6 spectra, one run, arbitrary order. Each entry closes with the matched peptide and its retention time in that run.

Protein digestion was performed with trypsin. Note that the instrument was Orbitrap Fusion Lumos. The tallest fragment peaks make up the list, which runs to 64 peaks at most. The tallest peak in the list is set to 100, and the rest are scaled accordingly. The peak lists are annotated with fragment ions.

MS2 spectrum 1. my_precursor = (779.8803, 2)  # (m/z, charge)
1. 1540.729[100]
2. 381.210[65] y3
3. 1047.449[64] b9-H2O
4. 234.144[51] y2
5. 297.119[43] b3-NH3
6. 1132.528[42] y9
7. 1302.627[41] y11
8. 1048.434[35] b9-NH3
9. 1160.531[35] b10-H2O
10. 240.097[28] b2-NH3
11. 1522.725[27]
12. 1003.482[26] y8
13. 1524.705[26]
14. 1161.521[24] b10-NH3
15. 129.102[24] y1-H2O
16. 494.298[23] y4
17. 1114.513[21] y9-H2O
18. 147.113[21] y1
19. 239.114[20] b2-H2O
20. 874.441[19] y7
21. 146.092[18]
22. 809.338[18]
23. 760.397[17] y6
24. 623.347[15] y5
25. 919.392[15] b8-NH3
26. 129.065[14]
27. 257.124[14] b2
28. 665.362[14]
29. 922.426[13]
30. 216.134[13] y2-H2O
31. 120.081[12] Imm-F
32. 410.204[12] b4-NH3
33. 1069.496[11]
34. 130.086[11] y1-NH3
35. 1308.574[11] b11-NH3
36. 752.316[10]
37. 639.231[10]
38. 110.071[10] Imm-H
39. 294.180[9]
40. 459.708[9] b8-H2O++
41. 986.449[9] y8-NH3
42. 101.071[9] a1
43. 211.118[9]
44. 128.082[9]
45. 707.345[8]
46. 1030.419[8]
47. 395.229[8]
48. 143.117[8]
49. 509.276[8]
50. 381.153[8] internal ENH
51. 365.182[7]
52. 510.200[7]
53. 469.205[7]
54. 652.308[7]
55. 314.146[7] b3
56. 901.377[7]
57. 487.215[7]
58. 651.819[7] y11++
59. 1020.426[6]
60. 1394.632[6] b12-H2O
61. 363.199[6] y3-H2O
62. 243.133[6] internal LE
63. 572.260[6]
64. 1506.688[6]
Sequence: QQGLEENHELFSK - secure, 99%
RT (min): 6.6

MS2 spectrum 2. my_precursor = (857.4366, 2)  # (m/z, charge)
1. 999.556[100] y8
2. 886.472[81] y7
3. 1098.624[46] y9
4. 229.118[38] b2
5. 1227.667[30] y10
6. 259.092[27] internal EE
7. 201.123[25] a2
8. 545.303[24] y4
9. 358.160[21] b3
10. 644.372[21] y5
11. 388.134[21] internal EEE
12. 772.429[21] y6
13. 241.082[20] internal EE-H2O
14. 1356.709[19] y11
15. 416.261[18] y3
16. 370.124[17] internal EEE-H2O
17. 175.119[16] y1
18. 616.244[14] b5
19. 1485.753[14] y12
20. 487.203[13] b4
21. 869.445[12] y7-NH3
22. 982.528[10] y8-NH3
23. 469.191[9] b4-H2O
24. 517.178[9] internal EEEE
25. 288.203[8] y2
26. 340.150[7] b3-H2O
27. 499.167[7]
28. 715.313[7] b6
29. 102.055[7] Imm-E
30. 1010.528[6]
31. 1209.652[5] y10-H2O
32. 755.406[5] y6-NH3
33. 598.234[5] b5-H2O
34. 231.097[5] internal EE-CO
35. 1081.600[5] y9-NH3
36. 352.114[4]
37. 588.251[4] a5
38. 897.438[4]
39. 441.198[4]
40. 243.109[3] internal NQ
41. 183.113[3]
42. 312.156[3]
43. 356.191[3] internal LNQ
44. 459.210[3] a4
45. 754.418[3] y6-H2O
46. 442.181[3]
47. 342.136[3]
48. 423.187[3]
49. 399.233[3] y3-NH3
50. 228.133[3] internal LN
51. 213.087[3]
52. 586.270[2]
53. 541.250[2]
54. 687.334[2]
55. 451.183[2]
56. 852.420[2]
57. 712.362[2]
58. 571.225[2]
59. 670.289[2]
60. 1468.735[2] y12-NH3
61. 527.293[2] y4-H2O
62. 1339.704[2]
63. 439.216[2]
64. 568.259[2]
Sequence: VEEEEVLNQVEQLR - secure, 99%
RT (min): 12.2

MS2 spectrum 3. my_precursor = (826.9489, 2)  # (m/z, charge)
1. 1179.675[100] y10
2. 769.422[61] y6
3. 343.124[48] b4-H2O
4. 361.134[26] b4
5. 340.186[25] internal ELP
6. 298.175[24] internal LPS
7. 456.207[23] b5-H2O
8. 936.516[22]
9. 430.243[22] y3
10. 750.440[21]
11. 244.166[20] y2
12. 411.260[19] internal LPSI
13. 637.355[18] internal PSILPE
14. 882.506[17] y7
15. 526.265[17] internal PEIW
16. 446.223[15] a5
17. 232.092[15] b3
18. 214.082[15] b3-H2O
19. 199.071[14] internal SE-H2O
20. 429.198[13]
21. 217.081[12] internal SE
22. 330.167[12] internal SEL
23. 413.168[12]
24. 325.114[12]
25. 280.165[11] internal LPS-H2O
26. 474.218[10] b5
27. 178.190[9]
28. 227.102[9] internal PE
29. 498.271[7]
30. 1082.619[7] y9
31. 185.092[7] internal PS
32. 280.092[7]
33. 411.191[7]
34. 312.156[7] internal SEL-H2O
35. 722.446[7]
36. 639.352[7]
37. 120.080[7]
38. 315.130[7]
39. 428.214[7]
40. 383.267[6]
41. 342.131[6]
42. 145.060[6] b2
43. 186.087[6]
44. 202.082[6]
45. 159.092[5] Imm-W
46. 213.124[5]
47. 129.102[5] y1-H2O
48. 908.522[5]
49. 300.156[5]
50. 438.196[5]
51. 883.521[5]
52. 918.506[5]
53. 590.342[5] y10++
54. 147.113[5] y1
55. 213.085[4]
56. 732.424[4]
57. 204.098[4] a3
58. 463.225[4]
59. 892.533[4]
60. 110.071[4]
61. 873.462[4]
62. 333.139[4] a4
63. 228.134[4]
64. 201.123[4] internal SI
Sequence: SGSELPSILPEIWPK - secure, 99%
RT (min): 16.1

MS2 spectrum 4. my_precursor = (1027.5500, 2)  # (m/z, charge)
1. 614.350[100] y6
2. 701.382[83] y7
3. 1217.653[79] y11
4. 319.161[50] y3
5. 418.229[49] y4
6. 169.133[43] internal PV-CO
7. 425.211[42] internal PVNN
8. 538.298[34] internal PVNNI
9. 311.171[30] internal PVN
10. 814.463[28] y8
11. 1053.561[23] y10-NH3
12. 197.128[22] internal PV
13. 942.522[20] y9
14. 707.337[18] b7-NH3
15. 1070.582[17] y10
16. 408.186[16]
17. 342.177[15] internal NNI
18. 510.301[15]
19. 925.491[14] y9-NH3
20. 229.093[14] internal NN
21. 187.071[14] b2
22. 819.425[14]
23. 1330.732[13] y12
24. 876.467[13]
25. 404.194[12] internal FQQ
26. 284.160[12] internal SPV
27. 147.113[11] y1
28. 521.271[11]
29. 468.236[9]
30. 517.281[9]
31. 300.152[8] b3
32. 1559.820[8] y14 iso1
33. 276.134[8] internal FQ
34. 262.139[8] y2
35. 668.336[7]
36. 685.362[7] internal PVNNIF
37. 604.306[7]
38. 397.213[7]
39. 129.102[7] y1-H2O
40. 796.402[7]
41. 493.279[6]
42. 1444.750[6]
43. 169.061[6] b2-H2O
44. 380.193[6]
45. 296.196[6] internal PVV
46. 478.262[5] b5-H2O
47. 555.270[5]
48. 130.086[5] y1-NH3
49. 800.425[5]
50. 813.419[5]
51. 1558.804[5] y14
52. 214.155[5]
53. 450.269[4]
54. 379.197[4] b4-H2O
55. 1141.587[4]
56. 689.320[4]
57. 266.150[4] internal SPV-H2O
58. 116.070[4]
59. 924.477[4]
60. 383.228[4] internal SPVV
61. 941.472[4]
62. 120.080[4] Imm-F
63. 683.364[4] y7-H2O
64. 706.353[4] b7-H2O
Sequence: EGLPVNNIFQQISPVVGDK - secure, 99%
RT (min): 15.8

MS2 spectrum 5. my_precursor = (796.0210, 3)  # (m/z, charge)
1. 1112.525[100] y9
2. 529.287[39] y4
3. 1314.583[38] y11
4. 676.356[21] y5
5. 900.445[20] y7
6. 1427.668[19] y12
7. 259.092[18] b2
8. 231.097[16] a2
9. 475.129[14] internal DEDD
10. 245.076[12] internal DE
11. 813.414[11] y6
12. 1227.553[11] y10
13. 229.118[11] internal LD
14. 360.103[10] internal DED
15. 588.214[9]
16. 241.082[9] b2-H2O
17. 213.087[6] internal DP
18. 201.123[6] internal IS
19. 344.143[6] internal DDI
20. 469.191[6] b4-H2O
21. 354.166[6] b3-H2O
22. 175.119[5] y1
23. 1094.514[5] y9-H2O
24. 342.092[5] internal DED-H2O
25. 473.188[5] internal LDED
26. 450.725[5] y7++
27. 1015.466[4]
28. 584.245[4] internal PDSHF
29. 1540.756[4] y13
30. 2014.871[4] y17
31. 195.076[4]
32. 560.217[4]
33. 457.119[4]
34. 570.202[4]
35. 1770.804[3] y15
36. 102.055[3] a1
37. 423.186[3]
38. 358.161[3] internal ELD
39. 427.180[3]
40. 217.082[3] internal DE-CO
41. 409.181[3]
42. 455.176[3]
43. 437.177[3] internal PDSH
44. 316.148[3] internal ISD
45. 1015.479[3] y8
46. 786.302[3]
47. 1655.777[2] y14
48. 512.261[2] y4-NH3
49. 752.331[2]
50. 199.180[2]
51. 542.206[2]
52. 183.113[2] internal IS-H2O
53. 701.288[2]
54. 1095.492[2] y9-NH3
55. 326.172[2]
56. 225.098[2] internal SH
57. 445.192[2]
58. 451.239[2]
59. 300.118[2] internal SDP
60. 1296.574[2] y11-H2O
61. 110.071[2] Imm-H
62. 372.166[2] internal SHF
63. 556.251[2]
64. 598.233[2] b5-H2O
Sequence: EELDEDDIISDPDSHFPAWR - secure, 99%
RT (min): 13.2

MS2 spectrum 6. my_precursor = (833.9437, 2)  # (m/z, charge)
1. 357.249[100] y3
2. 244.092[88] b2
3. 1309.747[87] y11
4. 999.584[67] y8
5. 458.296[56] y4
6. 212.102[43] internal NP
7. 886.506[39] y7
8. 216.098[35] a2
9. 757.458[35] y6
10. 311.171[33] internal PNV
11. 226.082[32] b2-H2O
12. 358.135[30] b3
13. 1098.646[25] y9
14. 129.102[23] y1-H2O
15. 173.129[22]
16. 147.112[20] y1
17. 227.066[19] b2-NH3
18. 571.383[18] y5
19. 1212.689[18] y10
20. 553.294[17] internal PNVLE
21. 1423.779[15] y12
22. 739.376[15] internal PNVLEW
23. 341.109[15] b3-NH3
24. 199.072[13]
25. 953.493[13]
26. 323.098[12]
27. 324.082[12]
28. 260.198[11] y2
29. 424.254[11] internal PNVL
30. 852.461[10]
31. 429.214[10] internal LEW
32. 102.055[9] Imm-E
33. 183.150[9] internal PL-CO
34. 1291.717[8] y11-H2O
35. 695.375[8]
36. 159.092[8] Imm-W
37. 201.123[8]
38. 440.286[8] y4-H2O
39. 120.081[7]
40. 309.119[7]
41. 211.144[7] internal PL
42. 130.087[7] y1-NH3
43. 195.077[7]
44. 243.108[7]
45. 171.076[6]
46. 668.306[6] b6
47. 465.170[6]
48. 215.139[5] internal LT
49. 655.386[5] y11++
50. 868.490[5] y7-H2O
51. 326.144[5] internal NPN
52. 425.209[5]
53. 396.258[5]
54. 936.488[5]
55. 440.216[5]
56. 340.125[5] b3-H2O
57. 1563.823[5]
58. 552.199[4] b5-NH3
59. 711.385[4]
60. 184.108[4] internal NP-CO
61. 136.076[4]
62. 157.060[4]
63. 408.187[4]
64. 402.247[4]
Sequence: NENPNVLEWLTPLK - secure, 99%
RT (min): 16.0